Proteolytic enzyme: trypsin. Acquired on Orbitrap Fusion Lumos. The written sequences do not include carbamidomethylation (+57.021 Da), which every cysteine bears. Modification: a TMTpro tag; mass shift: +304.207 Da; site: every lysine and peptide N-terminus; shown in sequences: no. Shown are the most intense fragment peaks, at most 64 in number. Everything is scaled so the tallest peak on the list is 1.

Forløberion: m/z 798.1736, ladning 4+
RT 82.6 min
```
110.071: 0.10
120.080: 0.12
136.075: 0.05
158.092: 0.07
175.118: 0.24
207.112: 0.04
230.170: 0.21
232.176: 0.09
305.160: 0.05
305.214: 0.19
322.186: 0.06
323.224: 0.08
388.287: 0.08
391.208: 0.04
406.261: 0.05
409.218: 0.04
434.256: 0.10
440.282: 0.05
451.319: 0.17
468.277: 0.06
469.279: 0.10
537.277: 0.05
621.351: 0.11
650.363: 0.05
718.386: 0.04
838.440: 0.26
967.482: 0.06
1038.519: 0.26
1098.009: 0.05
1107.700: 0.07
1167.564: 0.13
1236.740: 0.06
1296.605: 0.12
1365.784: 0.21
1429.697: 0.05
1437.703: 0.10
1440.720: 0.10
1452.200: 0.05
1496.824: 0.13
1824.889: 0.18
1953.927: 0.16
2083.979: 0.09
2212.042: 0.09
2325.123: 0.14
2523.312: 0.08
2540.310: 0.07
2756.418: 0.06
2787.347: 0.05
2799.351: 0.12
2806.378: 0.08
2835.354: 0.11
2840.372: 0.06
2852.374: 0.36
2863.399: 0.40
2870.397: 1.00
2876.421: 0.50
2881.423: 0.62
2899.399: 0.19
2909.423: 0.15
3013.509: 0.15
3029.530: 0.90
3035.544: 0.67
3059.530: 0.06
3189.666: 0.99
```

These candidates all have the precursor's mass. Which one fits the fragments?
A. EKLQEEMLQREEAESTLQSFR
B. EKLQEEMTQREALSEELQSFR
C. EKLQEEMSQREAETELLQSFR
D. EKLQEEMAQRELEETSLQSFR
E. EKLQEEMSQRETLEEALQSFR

Answer: A
The b and y ion matches total 19 for A, 14 for B, 14 for C, 16 for D and 14 for E.

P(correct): 99%
Assigned peaks: y1 +R at 175.12; y2 +F at 322.19; y3 +S at 409.22; y4 +Q at 537.28; y5 +L at 650.36; y7 +ST at 838.44; y8 +E at 967.48; y9 +A at 1038.52; y10 +E at 1167.56; y11 +E at 1296.61; y15 at 1824.89; y16 +E at 1953.93; y20 at 2756.42; b1 +E at 434.26; b4 +KLQ at 1107.70; b5 +E at 1236.74; b6 +E at 1365.78; b7 +M at 1496.82; b16 at 2540.31; y1-NH3 at 158.09; y2-NH3 at 305.16; y3-H2O at 391.21; a1 at 406.26; precursor at 3189.67; imm(F) at 120.08; tag ion at 305.21